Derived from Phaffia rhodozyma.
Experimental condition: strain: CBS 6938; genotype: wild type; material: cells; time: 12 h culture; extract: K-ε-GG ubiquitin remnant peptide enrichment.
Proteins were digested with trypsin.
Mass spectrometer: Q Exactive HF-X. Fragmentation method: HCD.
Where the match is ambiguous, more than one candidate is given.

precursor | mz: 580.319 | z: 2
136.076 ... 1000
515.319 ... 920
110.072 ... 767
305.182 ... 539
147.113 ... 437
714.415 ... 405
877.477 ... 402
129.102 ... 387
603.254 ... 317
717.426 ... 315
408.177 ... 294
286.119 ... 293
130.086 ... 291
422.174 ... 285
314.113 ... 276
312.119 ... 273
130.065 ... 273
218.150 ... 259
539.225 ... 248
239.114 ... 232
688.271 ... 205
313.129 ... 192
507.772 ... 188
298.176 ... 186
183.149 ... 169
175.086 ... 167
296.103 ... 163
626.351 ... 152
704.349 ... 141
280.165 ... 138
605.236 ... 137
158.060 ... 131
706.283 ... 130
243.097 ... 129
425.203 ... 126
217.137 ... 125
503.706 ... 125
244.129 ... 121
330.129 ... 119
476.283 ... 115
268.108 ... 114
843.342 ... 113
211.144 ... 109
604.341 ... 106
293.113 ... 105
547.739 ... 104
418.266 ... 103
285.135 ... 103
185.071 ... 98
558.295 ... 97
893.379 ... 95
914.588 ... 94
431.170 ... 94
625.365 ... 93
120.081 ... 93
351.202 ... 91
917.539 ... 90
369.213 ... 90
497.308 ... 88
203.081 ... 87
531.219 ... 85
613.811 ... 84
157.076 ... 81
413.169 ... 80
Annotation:
  129.102 y1-H2O
  130.086 y1-NH3
  147.113 y1
  243.097 b2
  312.119 b3-H2O
  330.129 b3
  425.203 b4-H2O
  476.283 y3
  604.341 y4
  717.426 y5
  917.539 y7
Possible identities:
1. (ac)-AESILQK(gg)SK (confidence 90%)
Modified residues: acetylation on the N-terminus and a diglycine remnant of ubiquitin on K7; Elemental formula: C49H86N14O18; Cleavages seen: 6 of 8; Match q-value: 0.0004; Protein: asparagine--tRNA ligase (A0A0F7SR02); Observed mass: 1158.623 Da